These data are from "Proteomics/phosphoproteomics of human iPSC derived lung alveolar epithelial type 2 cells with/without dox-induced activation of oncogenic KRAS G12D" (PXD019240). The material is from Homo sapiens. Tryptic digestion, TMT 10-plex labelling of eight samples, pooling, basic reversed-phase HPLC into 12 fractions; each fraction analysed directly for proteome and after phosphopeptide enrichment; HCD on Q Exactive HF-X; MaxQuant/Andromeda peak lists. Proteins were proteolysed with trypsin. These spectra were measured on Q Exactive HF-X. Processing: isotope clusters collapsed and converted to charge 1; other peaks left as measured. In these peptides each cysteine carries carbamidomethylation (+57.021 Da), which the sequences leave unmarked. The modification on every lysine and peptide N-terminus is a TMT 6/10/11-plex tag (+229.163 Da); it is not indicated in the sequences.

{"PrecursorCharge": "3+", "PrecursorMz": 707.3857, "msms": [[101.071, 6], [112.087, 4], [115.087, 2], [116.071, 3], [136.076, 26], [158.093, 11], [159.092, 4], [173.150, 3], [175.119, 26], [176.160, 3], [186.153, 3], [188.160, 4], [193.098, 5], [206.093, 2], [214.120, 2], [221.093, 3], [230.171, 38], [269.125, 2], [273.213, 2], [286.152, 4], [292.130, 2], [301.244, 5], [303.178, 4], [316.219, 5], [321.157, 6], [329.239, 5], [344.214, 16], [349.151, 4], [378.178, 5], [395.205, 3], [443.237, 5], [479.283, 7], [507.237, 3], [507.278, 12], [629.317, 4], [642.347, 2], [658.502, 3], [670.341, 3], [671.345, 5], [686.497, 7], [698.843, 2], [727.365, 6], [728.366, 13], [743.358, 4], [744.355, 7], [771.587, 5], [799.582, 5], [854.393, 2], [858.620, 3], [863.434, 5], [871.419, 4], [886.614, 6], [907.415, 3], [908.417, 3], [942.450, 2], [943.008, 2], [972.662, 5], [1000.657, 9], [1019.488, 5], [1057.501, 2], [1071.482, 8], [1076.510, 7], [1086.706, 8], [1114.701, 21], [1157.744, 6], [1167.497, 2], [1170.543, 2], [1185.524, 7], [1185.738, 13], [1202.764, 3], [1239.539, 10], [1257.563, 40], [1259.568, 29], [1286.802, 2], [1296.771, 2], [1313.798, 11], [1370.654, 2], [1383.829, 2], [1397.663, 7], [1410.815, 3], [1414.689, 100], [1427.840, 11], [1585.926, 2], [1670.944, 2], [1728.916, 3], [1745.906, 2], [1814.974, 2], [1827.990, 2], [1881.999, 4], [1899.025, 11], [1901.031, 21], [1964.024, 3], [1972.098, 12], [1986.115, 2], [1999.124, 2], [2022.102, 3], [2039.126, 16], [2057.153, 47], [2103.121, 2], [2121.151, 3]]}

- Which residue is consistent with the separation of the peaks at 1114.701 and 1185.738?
  They sit 71.037 apart, and that matches alanine (A) (residue mass 71.037).

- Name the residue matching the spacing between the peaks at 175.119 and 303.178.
  A gap of 128.059 fits glutamine (Q), residue mass 128.059.

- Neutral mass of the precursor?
  The m/z less the proton mass (1.00728), all multiplied by 3, is 2119.135 Da.

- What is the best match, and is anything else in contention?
  VKLSNNAQNWGM[Oxidation]QR, confident, 99%

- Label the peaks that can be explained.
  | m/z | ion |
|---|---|
| 101.071 | Q immonium |
| 112.087 | R-NH3 immonium |
| 158.093 | y(1)-NH3 |
| 159.092 | W immonium |
| 175.119 | y(1) |
| 230.171 | intact tag |
| 286.152 | y(2)-NH3 |
| 301.244 | a(1) |
| 303.178 | y(2) |
| 329.239 | b(1) |
| 443.237 | y(4)-CH4SO |
| 507.237 | y(4) |
| 629.317 | y(5)-CH4SO |
| 658.502 | a(2) |
| 686.497 | b(2) |
| 743.358 | y(6)-CH4SO |
| 771.587 | a(3) |
| 799.582 | b(3) |
| 858.620 | a(4) |
| 871.419 | y(7)-CH4SO |
| 886.614 | b(4) |
| 942.450 | y(8)-CH4SO |
| 972.662 | a(5) |
| 1000.657 | b(5) |
| 1086.706 | a(6) |
| 1114.701 | b(6) |
| 1157.744 | a(7) |
| 1170.543 | y(10)-CH4SO |
| 1185.738 | b(7) |
| 1296.771 | b(8)-NH3 |
| 1313.798 | b(8) |
| 1370.654 | y(12)-CH4SO |
| 1410.815 | b(9)-NH3 |
| 1427.840 | b(9) |
| 1670.944 | b(11) |

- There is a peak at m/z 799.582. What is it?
  Ion: b(3). m/z: 799.582. Corresponds to the first 3 residues (VKL), charge 1+.

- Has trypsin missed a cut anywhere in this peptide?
  1 missed, following K2.

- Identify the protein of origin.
  Bifunctional 3'-phosphoadenosine 5'-phosphosulfate synthase 1 (PAPSS1, O43252), residues 11 to 24.